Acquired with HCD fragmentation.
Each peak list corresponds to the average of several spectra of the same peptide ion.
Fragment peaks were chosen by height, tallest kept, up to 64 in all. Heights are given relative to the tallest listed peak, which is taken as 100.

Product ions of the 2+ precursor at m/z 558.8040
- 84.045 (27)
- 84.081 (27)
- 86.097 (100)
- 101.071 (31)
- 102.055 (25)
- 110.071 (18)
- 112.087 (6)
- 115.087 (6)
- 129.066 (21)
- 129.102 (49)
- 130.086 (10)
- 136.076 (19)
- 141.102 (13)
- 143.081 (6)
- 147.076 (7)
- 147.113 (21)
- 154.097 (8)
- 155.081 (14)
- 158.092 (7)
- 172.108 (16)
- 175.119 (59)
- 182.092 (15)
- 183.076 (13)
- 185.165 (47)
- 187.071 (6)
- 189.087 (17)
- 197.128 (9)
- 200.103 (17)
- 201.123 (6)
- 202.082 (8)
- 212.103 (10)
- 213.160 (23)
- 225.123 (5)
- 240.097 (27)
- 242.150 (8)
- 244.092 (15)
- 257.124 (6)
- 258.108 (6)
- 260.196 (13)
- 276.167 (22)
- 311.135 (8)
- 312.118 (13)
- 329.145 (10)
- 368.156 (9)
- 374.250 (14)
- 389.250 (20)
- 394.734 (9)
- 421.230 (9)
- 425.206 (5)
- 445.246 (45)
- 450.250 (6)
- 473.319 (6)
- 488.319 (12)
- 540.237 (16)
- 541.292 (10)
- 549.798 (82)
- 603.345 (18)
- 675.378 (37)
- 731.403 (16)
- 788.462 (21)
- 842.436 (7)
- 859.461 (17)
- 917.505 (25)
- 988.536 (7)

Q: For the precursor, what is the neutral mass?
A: That works out to 1115.593 Da: (m/z − 1.00728) × 2.

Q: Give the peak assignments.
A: y1+ +R (175.119), y3+ +AK (374.250), y4+ +V (473.319), y6+ +DS (675.378), y7+ +L (788.462), y7++ (394.734), y8+ +E (917.505), y9+ +A (988.536), b2+ +QA (200.103), b3+ +E (329.145), y1-NH3+ (158.092), y8-H2O++ (450.250), b2-H2O+ (182.092), b2-NH3+ (183.076), b3-H2O+ (311.135), b3-NH3+ (312.118), b4-NH3+ (425.206), a1+ (101.071), a2+ (172.108), parent-H2O++ (549.798), immonium E-H2O (84.045), immonium K-NH3 (84.081), immonium L/I (86.097), immonium E (102.055), immonium R-NH3 (112.087)

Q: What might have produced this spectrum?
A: QAELDSVAKR (prob. 99%)

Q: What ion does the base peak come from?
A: At m/z 86.097: immonium L/I, corresponding to the immonium ion of leucine or isoleucine.

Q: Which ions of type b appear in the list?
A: b2 and b3.

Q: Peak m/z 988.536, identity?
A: m/z 988.536: y9+, the last 9 residues (AELDSVAKR), charge 1+.

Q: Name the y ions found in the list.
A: y1, y3, y4, y6, y7, y8 and y9.